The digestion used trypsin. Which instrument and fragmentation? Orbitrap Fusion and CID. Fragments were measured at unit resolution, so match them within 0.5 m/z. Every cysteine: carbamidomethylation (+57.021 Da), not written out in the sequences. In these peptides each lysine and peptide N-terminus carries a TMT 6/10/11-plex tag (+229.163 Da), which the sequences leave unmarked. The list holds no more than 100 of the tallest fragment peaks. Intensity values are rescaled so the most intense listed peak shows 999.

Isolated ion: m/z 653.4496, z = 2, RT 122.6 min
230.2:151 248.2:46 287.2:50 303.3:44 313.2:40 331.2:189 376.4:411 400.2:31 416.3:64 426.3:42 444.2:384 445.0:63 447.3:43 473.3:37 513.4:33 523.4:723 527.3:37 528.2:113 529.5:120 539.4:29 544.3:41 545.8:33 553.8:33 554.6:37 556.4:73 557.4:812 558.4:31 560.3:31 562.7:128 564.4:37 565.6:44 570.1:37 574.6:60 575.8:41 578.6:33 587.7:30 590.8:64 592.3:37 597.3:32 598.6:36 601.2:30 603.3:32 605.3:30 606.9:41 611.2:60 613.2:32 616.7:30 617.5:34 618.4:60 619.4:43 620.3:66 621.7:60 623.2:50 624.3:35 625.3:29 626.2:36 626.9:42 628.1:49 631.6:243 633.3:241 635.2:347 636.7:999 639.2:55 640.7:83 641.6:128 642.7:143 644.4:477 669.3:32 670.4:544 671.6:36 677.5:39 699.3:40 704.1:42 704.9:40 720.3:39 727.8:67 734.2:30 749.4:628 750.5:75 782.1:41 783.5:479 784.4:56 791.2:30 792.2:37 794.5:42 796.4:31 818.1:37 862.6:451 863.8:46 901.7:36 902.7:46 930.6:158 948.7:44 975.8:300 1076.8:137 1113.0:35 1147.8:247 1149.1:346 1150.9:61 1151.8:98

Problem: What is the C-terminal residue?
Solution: Lysine (K).

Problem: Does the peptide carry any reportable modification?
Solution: No.

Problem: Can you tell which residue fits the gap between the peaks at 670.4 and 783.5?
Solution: The step is 113.1; leucine or isoleucine (L/I) has residue mass 113.1 and matches it.

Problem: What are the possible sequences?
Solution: TLLILFK
Certainty: strong, 95%
Alternative assignments: none close

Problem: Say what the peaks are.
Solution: 303.3 -> a1; 331.2 -> b1; 376.4 -> y1; 416.3 -> a2; 426.3 -> b2-H2O; 444.2 -> b2; 523.4 -> y2; 529.5 -> a3; 539.4 -> b3-H2O; 557.4 -> b3; 558.4 -> b3 M+1; 618.4 -> y3-H2O; 644.4 -> precursor-H2O++; 670.4 -> b4; 749.4 -> y4; 750.5 -> y4 M+1; 783.5 -> b5; 784.4 -> b5 M+1; 862.6 -> y5; 863.8 -> y5 M+1; 930.6 -> b6; 975.8 -> y6

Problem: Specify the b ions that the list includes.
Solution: b1, b2, b3, b4, b5 and b6.